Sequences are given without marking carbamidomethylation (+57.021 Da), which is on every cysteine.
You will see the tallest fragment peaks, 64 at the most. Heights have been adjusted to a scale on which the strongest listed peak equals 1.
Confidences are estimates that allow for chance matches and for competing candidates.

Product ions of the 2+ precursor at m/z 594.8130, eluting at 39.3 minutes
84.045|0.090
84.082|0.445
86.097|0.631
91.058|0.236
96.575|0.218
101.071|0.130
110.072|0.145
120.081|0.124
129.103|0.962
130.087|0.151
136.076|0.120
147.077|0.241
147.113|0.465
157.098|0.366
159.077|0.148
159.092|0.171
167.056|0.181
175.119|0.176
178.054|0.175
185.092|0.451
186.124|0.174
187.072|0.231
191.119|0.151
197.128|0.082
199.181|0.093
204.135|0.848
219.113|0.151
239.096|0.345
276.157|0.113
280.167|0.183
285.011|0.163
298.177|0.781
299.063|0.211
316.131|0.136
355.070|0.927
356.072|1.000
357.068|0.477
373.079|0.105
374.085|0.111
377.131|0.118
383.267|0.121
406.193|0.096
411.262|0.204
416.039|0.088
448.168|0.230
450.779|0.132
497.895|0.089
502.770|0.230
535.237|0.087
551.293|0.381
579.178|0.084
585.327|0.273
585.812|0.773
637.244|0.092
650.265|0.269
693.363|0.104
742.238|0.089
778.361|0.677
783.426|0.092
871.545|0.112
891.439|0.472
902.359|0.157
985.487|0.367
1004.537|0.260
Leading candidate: SPLIKDESDGK, confident
Mods: none
Calculated monoisotopic mass: 1187.6034 Da
Mass error: +6.8 ppm
Intensity explained: 55%
Bond coverage: 9 of 10
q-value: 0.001
Protein: SHSP domain-containing protein (hsp-25, Q17849)
Residues: 127-137
Taxon: Caenorhabditis elegans
Order not fixed by the main ion series: S8-D9
Peak assignments:
84.045|0.090 (imm(E-H2O))
84.082|0.445 (imm(K-NH3))
86.097|0.631 (imm(L/I))
91.058|0.236 (n/a)
96.575|0.218 (n/a)
101.071|0.130 (n/a)
110.072|0.145 (n/a)
120.081|0.124 (n/a)
129.103|0.962 (y1-H2O)
130.087|0.151 (y1-NH3)
136.076|0.120 (n/a)
147.077|0.241 (n/a)
147.113|0.465 (y1)
157.098|0.366 (a2)
159.077|0.148 (n/a)
159.092|0.171 (n/a)
167.056|0.181 (n/a)
175.119|0.176 (n/a)
178.054|0.175 (n/a)
185.092|0.451 (b2)
186.124|0.174 (y2-H2O)
187.072|0.231 (n/a)
191.119|0.151 (n/a)
197.128|0.082 (n/a)
199.181|0.093 (n/a)
204.135|0.848 (y2)
219.113|0.151 (n/a)
239.096|0.345 (n/a)
276.157|0.113 (n/a)
280.167|0.183 (b3-H2O)
285.011|0.163 (n/a)
298.177|0.781 (b3)
299.063|0.211 (n/a)
316.131|0.136 (n/a)
355.070|0.927 (n/a)
356.072|1.000 (n/a)
357.068|0.477 (n/a)
373.079|0.105 (n/a)
374.085|0.111 (n/a)
377.131|0.118 (n/a)
383.267|0.121 (a4)
406.193|0.096 (y4)
411.262|0.204 (b4)
416.039|0.088 (n/a)
448.168|0.230 (n/a)
450.779|0.132 (n/a)
497.895|0.089 (n/a)
502.770|0.230 (y9^2+)
535.237|0.087 (y5)
551.293|0.381 (y10^2+)
579.178|0.084 (n/a)
585.327|0.273 (n/a)
585.812|0.773 (parent-H2O^2+)
637.244|0.092 (n/a)
650.265|0.269 (y6)
693.363|0.104 (n/a)
742.238|0.089 (n/a)
778.361|0.677 (y7)
783.426|0.092 (b7)
871.545|0.112 (n/a)
891.439|0.472 (y8)
902.359|0.157 (n/a)
985.487|0.367 (b9)
1004.537|0.260 (y9)

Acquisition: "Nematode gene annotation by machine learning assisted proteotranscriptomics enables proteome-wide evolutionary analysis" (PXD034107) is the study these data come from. Sample organism: Caenorhabditis elegans. Sample conditions: fraction: gel slice 7. Digest: trypsin. Peptides were fragmented with HCD and the spectra were recorded on Q Exactive.